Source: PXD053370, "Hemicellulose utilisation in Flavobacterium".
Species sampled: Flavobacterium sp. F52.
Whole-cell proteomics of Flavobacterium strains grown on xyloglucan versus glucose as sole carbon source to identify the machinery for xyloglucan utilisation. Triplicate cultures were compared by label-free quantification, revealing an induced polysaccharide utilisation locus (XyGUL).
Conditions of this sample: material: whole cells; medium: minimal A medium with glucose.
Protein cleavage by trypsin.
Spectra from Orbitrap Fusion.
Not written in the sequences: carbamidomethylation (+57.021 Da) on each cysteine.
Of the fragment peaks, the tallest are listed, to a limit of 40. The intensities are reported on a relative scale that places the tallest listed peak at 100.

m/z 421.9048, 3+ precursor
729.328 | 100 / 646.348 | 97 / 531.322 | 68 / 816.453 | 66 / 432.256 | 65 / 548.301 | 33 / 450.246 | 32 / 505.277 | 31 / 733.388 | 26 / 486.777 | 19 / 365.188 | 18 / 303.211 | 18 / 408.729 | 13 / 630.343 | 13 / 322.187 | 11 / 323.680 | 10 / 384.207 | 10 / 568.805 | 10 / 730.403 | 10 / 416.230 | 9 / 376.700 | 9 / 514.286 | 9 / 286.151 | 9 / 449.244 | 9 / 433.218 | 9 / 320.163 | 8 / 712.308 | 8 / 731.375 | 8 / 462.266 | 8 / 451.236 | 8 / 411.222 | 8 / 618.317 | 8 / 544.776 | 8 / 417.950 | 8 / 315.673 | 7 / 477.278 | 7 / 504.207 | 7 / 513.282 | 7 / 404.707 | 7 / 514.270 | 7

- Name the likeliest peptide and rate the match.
  KYGVGIDVEKR
P(correct): 99%
Lower-ranked matches: none close

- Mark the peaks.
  {"303.211": "y2+", "432.256": "y3+", "531.322": "y4+", "646.348": "y5+", "323.680": "y5++", "816.453": "y7+", "408.729": "y7++", "486.777": "y9++", "505.277": "b5+", "733.388": "b7+", "477.278": "a5+", "416.230": "precursor-NH3+++"}

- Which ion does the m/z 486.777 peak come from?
  m/z 486.777 is y9++: the last 9 residues (GVGIDVEKR), charge 2+.

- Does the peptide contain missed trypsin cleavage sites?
  No cut occurred after K1 and K10, so the count is 2.

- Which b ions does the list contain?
  b5 and b7.